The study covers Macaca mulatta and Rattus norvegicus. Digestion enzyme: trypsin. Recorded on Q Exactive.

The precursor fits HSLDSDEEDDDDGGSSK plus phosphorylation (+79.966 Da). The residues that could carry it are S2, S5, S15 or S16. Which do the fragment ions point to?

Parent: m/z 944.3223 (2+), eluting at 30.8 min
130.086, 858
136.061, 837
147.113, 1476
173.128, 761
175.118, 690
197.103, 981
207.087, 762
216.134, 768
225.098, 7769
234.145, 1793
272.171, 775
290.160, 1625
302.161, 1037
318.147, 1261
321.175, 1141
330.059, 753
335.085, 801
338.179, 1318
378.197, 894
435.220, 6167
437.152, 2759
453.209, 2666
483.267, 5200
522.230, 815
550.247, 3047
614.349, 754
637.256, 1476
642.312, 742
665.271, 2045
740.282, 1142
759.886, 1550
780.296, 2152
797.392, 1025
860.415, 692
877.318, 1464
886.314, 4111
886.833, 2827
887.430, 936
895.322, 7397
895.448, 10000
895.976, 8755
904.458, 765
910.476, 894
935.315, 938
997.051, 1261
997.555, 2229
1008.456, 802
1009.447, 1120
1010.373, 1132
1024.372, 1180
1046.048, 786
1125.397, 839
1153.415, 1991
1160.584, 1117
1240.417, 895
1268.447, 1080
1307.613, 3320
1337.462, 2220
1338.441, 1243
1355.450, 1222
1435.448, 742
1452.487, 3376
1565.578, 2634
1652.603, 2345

With the modification on S5 there is a fit to b2 at 225.098, b3 at 338.179 and b4 at 453.209; with it on S2 there is not. Ion evidence (y5 at 435.220, y6 at 550.247 and y8 at 780.296) fits S5, not S15. The evidence from y5 at 435.220, y6 at 550.247 and y8 at 780.296 fits S5 and not S16. The peptide is HSLDS[Phospho]DEEDDDDGGSSK; the site is S5.

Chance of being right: 99%
Marked peaks: y1-NH3 (130.086); y1 (147.113); a2 (197.103); b2-H2O (207.087); y2-H2O (216.134); b2 (225.098); y2 (234.145); y3 (321.175); b3 (338.179); y4 (378.197); y5 (435.220); b4 (453.209); b5-H3PO4 (522.230); y6 (550.247); b6-H3PO4 (637.256); y7 (665.271); y8 (780.296); y9-H2O (877.318); y9 (895.322); precursor-H2O++ (935.315); b9-H3PO4 (1010.373); y10 (1024.372); b10-H3PO4 (1125.397); y11 (1153.415); b11-H3PO4 (1240.417); y12 (1268.447); y13-H3PO4 (1337.462); b12-H3PO4 (1355.450); y13 (1435.448); y14-H3PO4 (1452.487); y15-H3PO4 (1565.578); y16-H3PO4 (1652.603)